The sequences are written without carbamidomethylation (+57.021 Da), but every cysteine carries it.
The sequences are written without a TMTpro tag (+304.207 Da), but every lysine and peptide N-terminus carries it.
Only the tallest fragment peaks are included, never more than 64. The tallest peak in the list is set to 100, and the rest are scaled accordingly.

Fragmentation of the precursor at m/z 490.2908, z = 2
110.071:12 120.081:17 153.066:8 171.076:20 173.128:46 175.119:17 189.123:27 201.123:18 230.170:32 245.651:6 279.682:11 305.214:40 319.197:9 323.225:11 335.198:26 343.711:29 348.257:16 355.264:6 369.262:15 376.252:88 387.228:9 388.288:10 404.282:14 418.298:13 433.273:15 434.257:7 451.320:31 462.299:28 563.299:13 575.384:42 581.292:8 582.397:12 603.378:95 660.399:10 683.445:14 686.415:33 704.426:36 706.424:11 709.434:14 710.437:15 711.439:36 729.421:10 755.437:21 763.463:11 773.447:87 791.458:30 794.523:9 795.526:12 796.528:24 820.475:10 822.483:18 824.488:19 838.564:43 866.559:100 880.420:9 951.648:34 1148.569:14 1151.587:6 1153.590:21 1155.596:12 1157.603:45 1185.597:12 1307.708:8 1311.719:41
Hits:
- ANITSLG | favoured
Fragment matches:
603.378  b3
376.252  b1
773.447  b5-H2O
575.384  a3
305.214  cleaved tag
704.426  b4
686.415  b4-H2O
791.458  b5
462.299  a2
189.123  y2
348.257  a1
763.463  a5

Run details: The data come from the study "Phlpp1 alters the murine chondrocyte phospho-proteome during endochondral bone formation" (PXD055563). The sample was obtained from Mus musculus. Conditions of this sample: material: chondrocytes; extract: total protein (unenriched); fraction: 04. The digestion used trypsin. Measured on Orbitrap Fusion Lumos.